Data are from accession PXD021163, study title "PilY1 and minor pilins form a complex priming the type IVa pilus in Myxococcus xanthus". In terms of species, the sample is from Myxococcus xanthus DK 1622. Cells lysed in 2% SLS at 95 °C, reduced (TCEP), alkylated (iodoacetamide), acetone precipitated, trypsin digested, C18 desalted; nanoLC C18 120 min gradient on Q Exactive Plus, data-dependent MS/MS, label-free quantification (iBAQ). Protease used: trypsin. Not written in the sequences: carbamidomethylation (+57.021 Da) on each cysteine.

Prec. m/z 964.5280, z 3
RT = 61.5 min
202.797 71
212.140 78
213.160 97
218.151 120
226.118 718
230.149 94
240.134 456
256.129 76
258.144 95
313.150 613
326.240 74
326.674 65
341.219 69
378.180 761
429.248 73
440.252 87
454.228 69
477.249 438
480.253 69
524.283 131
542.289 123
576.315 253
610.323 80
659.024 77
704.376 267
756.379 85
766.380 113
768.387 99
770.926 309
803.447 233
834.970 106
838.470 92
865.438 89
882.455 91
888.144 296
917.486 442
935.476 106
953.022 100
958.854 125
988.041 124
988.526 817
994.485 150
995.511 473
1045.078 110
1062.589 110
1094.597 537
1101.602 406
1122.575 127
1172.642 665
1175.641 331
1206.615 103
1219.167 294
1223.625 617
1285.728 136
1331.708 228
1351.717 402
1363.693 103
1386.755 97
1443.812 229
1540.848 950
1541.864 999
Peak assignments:
mz,ion
212.140,b2-H2O
213.160,int(IV)
218.151,y2
226.118,int(PQ)
230.149,b2
240.134,int(EK-H2O)
256.129,int(PGT)
258.144,int(EK)
313.150,int(PQS)
378.180,y3
440.252,int(PGTIA)
454.228,int(PEGGI)
477.249,y4
524.283,b5-H2O
542.289,b5
576.315,y5
704.376,y6
768.387,b7
770.926,y15(2+)
803.447,y7
834.970,y16(2+)
888.144,y26(3+)
917.486,y8
958.854,prec-NH3(3+)
988.041,b20(2+)
988.526,y9
995.511,b10
1045.078,b21(2+)
1062.589,y21(2+)
1094.597,b11
1101.602,y10
1172.642,y11
1175.641,y23(2+)
1206.615,b12-NH3
1219.167,y24(2+)
1223.625,b12
1285.728,y12
1331.708,y26(2+)
1351.717,b13
1386.755,y13
1443.812,y14
1540.848,y15
1541.864,y15+i
Suggested sequence: KTPQSPEGGIVEKPGTIALANVQVVCAK (prob. 0.99)
Elemental formula: C126H215N35O40S | Calculated mass: 2890.5586 Da | Explained intensity: 89% | Bonds covered: 21 of 27 | Neutral mass: 2890.562 Da | Order not shown by the fragments: K1-T2, P3-Q4, P6-E7, G8-I10, A27-K28